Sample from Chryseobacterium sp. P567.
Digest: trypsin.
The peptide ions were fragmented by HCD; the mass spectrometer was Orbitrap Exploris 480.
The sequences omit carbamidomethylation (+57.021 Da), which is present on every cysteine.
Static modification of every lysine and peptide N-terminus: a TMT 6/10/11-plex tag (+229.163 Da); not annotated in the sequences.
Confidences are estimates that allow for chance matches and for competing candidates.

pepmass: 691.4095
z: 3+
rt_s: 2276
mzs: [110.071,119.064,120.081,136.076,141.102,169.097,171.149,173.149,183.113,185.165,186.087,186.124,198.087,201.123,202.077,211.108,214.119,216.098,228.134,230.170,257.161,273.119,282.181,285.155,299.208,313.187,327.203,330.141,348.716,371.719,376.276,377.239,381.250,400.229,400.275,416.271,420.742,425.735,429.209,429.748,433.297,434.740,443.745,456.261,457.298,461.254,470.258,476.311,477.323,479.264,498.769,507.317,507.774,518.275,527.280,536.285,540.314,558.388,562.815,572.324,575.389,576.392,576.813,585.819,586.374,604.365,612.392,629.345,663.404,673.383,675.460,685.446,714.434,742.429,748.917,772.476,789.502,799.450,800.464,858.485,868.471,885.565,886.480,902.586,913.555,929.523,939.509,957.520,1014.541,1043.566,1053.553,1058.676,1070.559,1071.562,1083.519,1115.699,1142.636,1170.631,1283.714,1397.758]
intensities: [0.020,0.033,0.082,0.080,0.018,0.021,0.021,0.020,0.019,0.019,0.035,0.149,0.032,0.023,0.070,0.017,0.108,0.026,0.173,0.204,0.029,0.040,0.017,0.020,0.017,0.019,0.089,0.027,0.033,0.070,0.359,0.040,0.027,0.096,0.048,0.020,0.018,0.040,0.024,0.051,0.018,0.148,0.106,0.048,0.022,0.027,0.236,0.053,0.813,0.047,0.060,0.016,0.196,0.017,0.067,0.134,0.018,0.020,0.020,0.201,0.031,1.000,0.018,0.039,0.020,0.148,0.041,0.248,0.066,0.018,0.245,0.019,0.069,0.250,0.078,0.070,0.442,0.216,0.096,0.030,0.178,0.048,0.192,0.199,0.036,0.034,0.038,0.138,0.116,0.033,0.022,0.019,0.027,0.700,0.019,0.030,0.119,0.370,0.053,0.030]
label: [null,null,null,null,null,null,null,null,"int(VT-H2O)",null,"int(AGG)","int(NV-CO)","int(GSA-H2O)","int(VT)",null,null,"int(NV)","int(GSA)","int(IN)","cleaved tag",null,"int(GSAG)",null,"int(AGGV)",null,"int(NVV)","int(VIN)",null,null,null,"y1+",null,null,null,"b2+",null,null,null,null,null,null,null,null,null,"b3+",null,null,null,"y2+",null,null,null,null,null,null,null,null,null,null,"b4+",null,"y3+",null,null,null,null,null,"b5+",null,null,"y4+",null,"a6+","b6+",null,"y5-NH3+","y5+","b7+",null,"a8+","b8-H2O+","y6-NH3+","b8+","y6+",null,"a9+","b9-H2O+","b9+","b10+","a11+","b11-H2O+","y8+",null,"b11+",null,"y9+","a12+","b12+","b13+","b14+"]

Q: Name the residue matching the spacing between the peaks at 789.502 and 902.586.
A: Peak-to-peak difference 113.084; matches leucine or isoleucine (L/I), residue mass 113.084.

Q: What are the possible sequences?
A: GIGDGLGSAGGVINVVTK
Posterior probability: 0.99
Next best: none close

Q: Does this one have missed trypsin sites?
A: No.

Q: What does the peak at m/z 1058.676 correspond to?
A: At m/z 1058.676 the ion is y8+, which denotes the last 8 residues (GVINVVTK), charge 1+.

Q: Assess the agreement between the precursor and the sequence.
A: Taking 691.4087 as the calculated m/z, the error equals +1.1 ppm.